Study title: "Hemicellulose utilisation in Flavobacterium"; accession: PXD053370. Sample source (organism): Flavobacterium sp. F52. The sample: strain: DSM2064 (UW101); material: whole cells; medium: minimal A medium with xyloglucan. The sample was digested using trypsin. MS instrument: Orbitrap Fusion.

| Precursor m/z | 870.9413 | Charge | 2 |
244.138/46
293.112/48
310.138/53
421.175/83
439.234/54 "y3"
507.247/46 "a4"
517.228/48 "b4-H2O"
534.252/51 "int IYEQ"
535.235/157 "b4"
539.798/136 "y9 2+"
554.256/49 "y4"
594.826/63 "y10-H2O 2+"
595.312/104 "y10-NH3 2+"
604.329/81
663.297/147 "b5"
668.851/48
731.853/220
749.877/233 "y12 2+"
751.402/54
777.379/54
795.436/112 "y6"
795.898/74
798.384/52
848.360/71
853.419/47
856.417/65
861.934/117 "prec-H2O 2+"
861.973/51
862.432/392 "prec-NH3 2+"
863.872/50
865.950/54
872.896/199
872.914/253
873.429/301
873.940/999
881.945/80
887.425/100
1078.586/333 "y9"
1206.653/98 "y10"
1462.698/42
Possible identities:
#1 EIYEQPSVIKDTYR [probable, 90%]
Mods: none; Calculated mass: 1739.8730 Da; Precursor mass error: -2.9 ppm; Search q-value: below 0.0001